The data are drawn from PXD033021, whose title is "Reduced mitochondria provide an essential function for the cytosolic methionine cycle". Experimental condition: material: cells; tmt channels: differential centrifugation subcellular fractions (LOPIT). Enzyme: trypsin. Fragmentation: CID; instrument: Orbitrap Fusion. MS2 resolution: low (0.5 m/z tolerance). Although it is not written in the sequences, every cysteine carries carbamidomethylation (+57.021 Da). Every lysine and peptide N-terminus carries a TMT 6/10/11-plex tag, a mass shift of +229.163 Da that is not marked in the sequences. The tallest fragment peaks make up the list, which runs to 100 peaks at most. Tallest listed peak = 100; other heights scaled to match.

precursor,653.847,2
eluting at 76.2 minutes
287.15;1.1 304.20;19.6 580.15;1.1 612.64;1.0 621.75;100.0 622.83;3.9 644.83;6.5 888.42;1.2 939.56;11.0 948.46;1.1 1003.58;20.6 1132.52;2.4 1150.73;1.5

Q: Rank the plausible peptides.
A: EGLM[Oxidation]IVDER
Assignment confidence: almost certain
Other candidates: none found

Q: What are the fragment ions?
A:
b7: 1003.58
y2: 304.20
precursor-H2O++: 644.83
b8: 1132.52
b6: 888.42
y2-NH3: 287.15